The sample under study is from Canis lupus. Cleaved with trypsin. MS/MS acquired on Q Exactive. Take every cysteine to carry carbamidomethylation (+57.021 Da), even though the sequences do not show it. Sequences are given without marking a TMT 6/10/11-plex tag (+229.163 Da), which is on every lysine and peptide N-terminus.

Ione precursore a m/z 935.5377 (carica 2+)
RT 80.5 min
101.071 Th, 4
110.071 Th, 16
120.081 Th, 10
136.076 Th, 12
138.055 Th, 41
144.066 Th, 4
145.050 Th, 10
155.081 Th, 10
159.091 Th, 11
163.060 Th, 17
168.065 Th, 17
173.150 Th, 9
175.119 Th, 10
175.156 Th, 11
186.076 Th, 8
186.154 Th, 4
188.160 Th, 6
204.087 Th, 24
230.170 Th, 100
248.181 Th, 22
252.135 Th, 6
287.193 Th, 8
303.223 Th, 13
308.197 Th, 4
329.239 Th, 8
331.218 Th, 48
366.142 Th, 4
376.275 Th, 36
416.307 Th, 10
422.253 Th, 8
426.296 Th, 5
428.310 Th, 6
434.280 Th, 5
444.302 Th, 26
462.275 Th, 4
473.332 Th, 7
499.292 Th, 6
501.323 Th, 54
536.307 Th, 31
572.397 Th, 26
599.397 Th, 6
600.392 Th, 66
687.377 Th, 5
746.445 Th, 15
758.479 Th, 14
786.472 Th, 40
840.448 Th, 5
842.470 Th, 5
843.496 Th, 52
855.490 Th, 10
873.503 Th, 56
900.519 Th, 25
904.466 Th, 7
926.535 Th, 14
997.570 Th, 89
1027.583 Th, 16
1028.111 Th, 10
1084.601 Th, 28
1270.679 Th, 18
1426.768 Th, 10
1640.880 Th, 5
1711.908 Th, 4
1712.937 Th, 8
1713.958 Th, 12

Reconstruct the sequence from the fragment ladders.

For precursor m/z 935.5377 and charge 2+: neutral mass 1869.061 Da.

The y ladder begins at 19.018 (water plus a proton) and is read from the C-terminus:
y1 376.275: +357.257 = K(+229.16)
y2 536.307: +160.032 = C(+57.02)
y4 746.445: +210.138 = a gap that could be L/I + P
y5 843.496: +97.051 = P
y6 900.519: +57.023 = G
y7 997.570: +97.051 = P
y8 1084.601: +87.031 = S
y9 1270.679: +186.078 = W
y(n) 1426.768: +156.089 = a gap that could be R, or G + V
Spacing between the final y ion and MH+: 443.30 = a gap that could be L/I + T, after taking off the terminal +229.16

Series: b; read from: N-terminus; start: a proton (1.007):
b1 331.218: +330.211 = T with the terminal +229.16
b2 444.302: +113.084 = L/I
b3 501.323: +57.021 = G
b4 600.392: +99.069 = V
b5 786.472: +186.080 = W
b6 873.503: +87.031 = S
b8 1027.583: +154.080 = a gap that could be G + P

The steps fix TLGVWSPGP<210.138>CK, where a mass stands for residues that they leave open. Mass does not tell L from I, so L stands for either.

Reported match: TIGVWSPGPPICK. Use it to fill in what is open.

210.138: PI, 210.137 by calculation
Its calculated mass is 1869.059 Da, and the precursor gives 1869.061.

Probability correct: 0.99
Identified fragments: 155.081 (internal PG); 159.091 (Imm-W); 230.170 (intact tag); 252.135 (internal PGP); 303.223 (a1); 308.197 (internal PPI); 331.218 (b1); 376.275 (y1); 416.307 (a2); 426.296 (b2-H2O); 444.302 (b2); 473.332 (a3); 499.292 (y7^2); 501.323 (b3); 536.307 (y2); 572.397 (a4); 600.392 (b4); 746.445 (y4); 758.479 (a5); 786.472 (b5); 843.496 (y5); 855.490 (b6-H2O); 873.503 (b6); 900.519 (y6); 926.535 (prec-H2O^2); 997.570 (y7); 1027.583 (b8); 1084.601 (y8); 1270.679 (y9); 1426.768 (y11)